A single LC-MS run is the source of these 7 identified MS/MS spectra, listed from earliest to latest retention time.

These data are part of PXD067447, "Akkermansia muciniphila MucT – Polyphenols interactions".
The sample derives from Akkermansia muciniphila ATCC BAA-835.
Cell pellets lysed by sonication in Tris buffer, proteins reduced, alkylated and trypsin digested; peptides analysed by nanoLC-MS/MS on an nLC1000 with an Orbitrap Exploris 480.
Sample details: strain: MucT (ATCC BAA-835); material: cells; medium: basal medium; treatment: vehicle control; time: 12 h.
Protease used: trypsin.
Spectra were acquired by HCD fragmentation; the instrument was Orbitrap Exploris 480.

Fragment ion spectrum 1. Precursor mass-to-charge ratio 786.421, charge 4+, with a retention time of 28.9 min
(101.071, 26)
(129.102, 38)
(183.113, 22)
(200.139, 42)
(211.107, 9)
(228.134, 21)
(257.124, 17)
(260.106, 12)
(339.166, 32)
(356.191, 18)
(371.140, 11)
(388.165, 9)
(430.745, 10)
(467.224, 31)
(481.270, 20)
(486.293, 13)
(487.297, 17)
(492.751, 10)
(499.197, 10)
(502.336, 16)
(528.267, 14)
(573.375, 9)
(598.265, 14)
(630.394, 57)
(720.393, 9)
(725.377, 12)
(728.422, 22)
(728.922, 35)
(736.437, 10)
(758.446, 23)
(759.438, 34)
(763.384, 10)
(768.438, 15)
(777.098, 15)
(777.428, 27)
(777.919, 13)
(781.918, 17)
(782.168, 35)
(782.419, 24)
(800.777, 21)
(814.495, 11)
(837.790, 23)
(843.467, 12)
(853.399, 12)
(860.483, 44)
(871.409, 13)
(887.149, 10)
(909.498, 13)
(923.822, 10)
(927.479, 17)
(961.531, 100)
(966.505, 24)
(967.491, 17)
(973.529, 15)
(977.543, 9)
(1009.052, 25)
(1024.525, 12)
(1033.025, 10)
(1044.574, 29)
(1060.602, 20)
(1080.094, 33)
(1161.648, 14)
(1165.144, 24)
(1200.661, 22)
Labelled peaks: {"502.336": "y5", "573.375": "y6 +A", "630.394": "y7 +G", "759.438": "y8 +E", "860.483": "y9 +T", "430.745": "y9^2+", "961.531": "y10 +T", "481.270": "y10^2+", "1060.602": "y11 +V", "1161.648": "y12 +T", "909.498": "y18^2+", "973.529": "y19^2+ +Q", "1009.052": "y20^2+ +A", "1044.574": "y21^2+ +A", "1080.094": "y22^2+ +A", "720.393": "y22^3+", "1165.144": "y24^2+ +GL", "777.098": "y24^3+", "1200.661": "y25^2+ +A", "800.777": "y25^3+", "843.467": "y26^3+ +Q", "887.149": "y27^3+ +M", "228.134": "b2 +QV", "356.191": "b3 +Q", "871.409": "b8", "927.479": "b18^2+", "129.102": "y1-18", "211.107": "b2-17", "339.166": "b3-17", "467.224": "b4-17", "598.265": "b5-17", "853.399": "b8-18", "1033.025": "b20-18^2+", "101.071": "a1", "200.139": "a2", "781.918": "parent-18^4+", "782.168": "parent-17^4+", "257.124": "int(QQ)", "260.106": "int(QM)", "388.165": "int(QQM)", "777.428": "y24^3+ 13C", "782.419": "parent-17^4+ 13C"}
Best hit: QVQQMQAGLAAAQEKLASQTVTTEGAGGKLK (confidence 99%)
Explained intensity: 74%
Observed mass: 3141.655 Da

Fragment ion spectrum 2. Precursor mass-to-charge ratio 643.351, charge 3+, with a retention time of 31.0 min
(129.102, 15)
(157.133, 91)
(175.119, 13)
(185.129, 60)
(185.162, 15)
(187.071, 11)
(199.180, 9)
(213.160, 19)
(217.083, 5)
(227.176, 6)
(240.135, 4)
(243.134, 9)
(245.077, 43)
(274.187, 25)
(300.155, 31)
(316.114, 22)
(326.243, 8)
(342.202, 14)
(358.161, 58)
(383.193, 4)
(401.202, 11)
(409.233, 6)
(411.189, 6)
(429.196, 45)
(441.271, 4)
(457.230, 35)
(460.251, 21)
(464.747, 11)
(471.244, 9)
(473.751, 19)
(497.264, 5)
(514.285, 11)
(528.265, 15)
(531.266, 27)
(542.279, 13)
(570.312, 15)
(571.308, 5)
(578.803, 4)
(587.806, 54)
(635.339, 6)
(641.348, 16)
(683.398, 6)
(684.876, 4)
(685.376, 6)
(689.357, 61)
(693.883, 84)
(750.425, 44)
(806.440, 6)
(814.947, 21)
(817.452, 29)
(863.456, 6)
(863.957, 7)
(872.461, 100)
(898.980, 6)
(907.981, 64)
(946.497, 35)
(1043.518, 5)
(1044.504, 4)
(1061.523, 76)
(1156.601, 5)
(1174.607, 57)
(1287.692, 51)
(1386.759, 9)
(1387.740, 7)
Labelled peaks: {"175.119": "y1 +R", "274.187": "y2 +V", "460.251": "y4 +GE", "689.357": "y6 +TQ", "817.452": "y7 +K", "409.233": "y7^2+", "946.497": "y8 +E", "473.751": "y8^2+", "1061.523": "y9 +D", "531.266": "y9^2+", "1174.607": "y10 +L", "587.806": "y10^2+", "1287.692": "y11 +L", "1386.759": "y12 +V", "693.883": "y12^2+", "750.425": "y13^2+ +L", "814.947": "y14^2+ +E", "872.461": "y15^2+ +D", "907.981": "y16^2+ +A", "185.129": "b2 +LA", "300.155": "b3 +D", "429.196": "b4 +E", "542.279": "b5 +L", "641.348": "b6 +V", "464.747": "y8-18^2+", "1043.518": "y9-18", "1044.504": "y9-17", "1156.601": "y10-18", "578.803": "y10-18^2+", "635.339": "y11-18^2+", "684.876": "y12-18^2+", "685.376": "y12-17^2+", "806.440": "y14-17^2+", "863.456": "y15-18^2+", "898.980": "y16-18^2+", "411.189": "b4-18", "157.133": "a2", "401.202": "a4", "514.285": "a5", "187.071": "int(AD)", "199.180": "int(LL-28)", "213.160": "int(LV)", "217.083": "int(DE-28)", "227.176": "int(LL)", "243.134": "int(EL)", "245.077": "int(DE)", "316.114": "int(ADE)", "326.243": "int(LVL)", "342.202": "int(ELV)", "358.161": "int(DEL)", "441.271": "int(VLLD)", "457.230": "int(DELV)", "471.244": "int(LLDE)", "863.957": "y15-18^2+ 13C"}
Best hit: LADELVLLDEKTQGEVR (confidence 99%)
Explained intensity: 94%
Observed mass: 1927.031 Da

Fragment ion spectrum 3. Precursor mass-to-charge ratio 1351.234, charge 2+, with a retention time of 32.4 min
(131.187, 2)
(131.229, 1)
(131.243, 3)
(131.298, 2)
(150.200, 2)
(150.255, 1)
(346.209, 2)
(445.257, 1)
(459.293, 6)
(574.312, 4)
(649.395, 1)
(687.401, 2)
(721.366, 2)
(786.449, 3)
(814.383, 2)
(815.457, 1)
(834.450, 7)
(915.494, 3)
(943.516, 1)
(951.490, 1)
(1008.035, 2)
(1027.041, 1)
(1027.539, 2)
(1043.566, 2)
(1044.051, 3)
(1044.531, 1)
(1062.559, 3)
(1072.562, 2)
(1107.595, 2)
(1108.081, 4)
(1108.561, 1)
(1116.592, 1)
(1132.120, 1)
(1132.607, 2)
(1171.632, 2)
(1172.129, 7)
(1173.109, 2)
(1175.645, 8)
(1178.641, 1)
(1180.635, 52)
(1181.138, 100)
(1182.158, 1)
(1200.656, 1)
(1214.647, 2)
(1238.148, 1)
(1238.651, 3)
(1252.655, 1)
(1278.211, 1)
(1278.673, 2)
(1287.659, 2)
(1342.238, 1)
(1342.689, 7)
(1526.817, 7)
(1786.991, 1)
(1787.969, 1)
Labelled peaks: {"346.209": "y3 +AQK", "459.293": "y4 +L", "574.312": "y5 +D", "687.401": "y6 +L", "815.457": "y7 +Q", "943.516": "y8 +Q", "1072.562": "y9 +E", "1200.656": "y10 +K", "1526.817": "y13 +PQT", "1786.991": "y15 +FL", "1027.041": "y17^2+ +HE", "1132.120": "y19^2+ +PL", "1180.635": "y20^2+ +P", "1238.148": "y21^2+ +D", "649.395": "b6", "786.449": "b7 +H", "915.494": "b8 +E", "1062.559": "b9 +F", "1175.645": "b10 +L", "1008.035": "b17^2+", "1178.641": "b20^2+ +LDL", "1171.632": "y20-18^2+", "1172.129": "y20-17^2+", "1342.238": "parent-18^2+", "445.257": "int(PPLH)", "721.366": "int(PPLHEF)", "1027.539": "y17^2+ 13C", "1181.138": "y20^2+ 13C", "1238.651": "y21^2+ 13C"}
Best hit: LLDPPLHEFLPQTKEQQLDLAQK (confidence 99%)
Explained intensity: 79%
Observed mass: 2700.453 Da

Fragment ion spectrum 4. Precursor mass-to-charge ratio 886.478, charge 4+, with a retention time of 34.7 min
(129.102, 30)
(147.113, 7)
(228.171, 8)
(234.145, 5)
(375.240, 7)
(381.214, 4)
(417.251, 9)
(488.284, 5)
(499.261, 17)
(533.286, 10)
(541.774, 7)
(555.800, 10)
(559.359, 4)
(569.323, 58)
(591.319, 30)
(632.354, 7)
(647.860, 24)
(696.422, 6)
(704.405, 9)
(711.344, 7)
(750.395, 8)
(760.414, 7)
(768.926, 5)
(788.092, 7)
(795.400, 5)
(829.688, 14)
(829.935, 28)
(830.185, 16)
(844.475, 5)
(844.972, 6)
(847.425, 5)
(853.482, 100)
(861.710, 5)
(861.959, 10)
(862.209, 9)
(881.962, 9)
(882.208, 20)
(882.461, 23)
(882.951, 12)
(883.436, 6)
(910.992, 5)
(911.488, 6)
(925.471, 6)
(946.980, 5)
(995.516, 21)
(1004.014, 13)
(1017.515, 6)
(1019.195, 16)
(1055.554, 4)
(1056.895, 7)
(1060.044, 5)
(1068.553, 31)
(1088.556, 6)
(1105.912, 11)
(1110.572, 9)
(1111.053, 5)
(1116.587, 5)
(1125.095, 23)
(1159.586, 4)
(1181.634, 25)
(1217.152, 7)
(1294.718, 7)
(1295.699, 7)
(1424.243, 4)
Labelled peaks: {"147.113": "y1 +K", "234.145": "y2 +S", "381.214": "y3 +F", "853.482": "y14^2+", "569.323": "y14^3+", "910.992": "y15^2+ +D", "1068.553": "y18^2+ +EAD", "1125.095": "y19^2+ +L", "750.395": "y19^3+", "788.092": "y20^3+ +L", "1217.152": "y21^2+ +A", "911.488": "y24^3+ +ADL", "1424.243": "y25^2+ +D", "995.516": "y26^3+ +H", "1019.195": "y27^3+ +A", "1056.895": "y28^3+ +I", "1105.912": "y29^3+ +F", "829.688": "y29^4+", "861.710": "y30^4+ +K", "228.171": "b2 +VK", "375.240": "b3 +F", "559.359": "b5 +IA", "696.422": "b6 +H", "499.261": "b9^2+ +DAD", "555.800": "b10^2+ +L", "1181.634": "b11 +A", "591.319": "b11^2+", "1294.718": "b12 +L", "647.860": "b12^2+", "704.405": "b13^2+ +L", "768.926": "b14^2+ +E", "861.959": "b16^2+ +AD", "129.102": "y1-18", "844.475": "y14-18^2+", "844.972": "y14-17^2+", "1060.044": "y18-17^2+", "1116.587": "y19-17^2+", "760.414": "b14-17^2+", "1159.586": "b21-17^2+", "829.935": "y29^4+ 13C", "830.185": "y29^4+ 13C2"}
Best hit: VKFIAHDADLALLEADDPRPFKGIRPFEFSK (confidence 99%)
Explained intensity: 76%
Observed mass: 3541.883 Da

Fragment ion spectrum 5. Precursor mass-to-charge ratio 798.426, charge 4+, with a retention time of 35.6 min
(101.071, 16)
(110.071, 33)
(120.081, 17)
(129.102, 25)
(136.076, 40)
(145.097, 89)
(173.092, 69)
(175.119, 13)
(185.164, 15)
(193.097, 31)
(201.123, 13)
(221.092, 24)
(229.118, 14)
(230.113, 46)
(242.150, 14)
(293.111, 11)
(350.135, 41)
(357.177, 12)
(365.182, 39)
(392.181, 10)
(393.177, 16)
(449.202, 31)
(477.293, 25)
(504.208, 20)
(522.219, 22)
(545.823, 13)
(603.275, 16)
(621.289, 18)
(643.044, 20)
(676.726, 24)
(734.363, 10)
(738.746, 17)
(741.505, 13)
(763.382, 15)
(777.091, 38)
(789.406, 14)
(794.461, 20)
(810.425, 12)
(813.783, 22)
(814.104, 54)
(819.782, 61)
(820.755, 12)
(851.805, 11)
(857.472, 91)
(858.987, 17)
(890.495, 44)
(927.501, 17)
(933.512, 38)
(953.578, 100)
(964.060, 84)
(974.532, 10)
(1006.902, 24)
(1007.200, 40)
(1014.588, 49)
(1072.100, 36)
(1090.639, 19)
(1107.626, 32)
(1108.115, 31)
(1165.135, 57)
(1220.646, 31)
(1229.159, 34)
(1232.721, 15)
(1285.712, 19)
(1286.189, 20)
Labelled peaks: {"175.119": "y1 +R", "741.505": "y7", "953.578": "y9 +PD", "477.293": "y9^2+", "1090.639": "y10 +H", "545.823": "y10^2+", "1232.721": "y12 +AA", "858.987": "y16^2+", "964.060": "y18^2+ +PL", "643.044": "y18^3+", "1014.588": "y19^2+ +T", "676.726": "y19^3+", "1072.100": "y20^2+ +D", "1107.626": "y21^2+ +A", "738.746": "y21^3+", "1165.135": "y22^2+ +D", "777.091": "y22^3+", "1229.159": "y23^2+ +Q", "819.782": "y23^3+", "1285.712": "y24^2+ +I", "857.472": "y24^3+", "890.495": "y25^3+ +V", "933.512": "y26^3+ +E", "173.092": "b2 +TA", "230.113": "b3 +G", "393.177": "b4 +Y", "522.219": "b5 +E", "621.289": "b6 +V", "1220.646": "y23-17^2+", "504.208": "b5-18", "603.275": "b6-18", "145.097": "a2", "365.182": "a4", "193.097": "int(GY-28)", "201.123": "int(EV-28)", "221.092": "int(GY)", "229.118": "int(EV)", "242.150": "int(IQ)", "293.111": "int(YE)", "350.135": "int(GYE)", "357.177": "int(IQD)", "392.181": "int(YEV)", "449.202": "int(GYEV)", "101.071": "imm. Q", "110.071": "imm. H", "136.076": "imm. Y"}
Best hit: TAGYEVIQDADTPLEKQVAAHPDAVALIVR (confidence 99%)
Explained intensity: 80%
Observed mass: 3189.675 Da

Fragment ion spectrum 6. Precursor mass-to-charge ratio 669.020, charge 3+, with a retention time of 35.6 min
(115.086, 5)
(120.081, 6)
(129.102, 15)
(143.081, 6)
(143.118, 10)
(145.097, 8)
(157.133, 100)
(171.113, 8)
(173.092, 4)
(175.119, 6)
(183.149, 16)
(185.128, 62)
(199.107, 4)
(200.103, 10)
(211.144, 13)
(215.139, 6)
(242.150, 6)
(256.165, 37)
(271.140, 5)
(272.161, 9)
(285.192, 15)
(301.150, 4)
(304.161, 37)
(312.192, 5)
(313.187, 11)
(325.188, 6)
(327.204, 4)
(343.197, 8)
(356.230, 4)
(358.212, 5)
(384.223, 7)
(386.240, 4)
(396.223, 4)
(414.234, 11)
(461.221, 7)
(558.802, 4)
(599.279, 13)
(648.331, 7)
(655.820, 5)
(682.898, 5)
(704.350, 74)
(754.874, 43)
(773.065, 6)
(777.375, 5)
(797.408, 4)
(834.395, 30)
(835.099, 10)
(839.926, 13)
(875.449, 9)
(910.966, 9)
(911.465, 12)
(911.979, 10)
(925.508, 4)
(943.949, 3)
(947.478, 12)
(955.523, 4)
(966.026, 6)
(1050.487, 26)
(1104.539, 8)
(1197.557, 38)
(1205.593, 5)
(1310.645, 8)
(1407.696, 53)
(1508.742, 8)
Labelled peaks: {"175.119": "y1 +R", "304.161": "y2 +E", "648.331": "y5 +TKD", "777.375": "y6 +E", "834.395": "y7 +G", "947.478": "y8 +I", "1050.487": "y9 +C", "1197.557": "y10 +F", "599.279": "y10^2+", "1310.645": "y11 +I", "655.820": "y11^2+", "1407.696": "y12 +P", "704.350": "y12^2+", "1508.742": "y13 +T", "754.874": "y13^2+", "839.926": "y15^2+ +GI", "875.449": "y16^2+ +A", "910.966": "y17^2+ +A", "185.128": "b2 +AI", "256.165": "b3 +A", "327.204": "b4 +A", "384.223": "b5 +G", "157.133": "a2", "356.230": "a5", "115.086": "int(AA-28)", "143.081": "int(AA)", "143.118": "int(GI-28)", "171.113": "int(GI)", "183.149": "int(PI-28)", "199.107": "int(TP)", "200.103": "int(AAG)", "211.144": "int(PI)", "215.139": "int(IT)", "242.150": "int(AGI)", "272.161": "int(GIT)", "312.192": "int(ITP)", "313.187": "int(IAAG)", "343.197": "int(AGIT)", "358.212": "int(PIF)", "461.221": "int(PIFC)", "120.081": "imm. F", "911.465": "y17^2+ 13C"}
Best hit: AIAAGITPIFCIGETKDER (confidence 99%)
Explained intensity: 84%
Observed mass: 2004.038 Da

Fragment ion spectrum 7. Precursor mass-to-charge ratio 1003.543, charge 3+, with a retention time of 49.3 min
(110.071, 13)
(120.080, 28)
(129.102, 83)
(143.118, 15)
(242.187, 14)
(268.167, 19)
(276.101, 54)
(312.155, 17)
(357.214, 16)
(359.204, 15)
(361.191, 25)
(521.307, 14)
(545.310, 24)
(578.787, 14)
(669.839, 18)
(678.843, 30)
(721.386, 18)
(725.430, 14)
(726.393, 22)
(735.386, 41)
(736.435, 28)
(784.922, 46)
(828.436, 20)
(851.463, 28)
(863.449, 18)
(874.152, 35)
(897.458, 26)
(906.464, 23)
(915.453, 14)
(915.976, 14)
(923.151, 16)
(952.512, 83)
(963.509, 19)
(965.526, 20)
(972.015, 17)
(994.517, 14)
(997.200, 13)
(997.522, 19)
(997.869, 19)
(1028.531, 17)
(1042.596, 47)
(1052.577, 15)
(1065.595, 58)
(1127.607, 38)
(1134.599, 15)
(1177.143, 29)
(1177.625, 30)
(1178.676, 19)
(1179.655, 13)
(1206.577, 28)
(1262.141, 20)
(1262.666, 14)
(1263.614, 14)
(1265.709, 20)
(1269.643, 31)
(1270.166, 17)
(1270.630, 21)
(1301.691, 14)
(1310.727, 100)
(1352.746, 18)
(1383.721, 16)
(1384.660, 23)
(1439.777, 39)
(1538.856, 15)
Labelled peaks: {"521.307": "y5", "736.435": "y7 +SK", "851.463": "y8 +D", "952.512": "y9 +T", "1065.595": "y10 +L", "1178.676": "y11 +L", "1265.709": "y12 +S", "1352.746": "y13 +S", "1439.777": "y14 +S", "1538.856": "y15 +V", "1052.577": "y20^2+", "1383.721": "y26^2+", "242.187": "b2 +LK", "357.214": "b3 +D", "578.787": "b10^2+", "1269.643": "b11 +I", "678.843": "b12^2+ +S", "735.386": "b13^2+ +L", "784.922": "b14^2+ +V", "828.436": "b15^2+ +S", "972.015": "b18^2+ +SSL", "129.102": "y1-18", "669.839": "b12-18^2+", "863.449": "b16-17^2+", "906.464": "b17-18^2+", "963.509": "b18-17^2+", "997.200": "parent-18^3+", "997.522": "parent-17^3+", "110.071": "imm. H", "120.080": "imm. F"}
Best hit: LKDLGDVYHDISLVSSSLLTDSKFGGLK with an M+1 precursor (confidence 90%)
Explained intensity: 50%
Observed mass: 3007.607 Da (M+1 peak)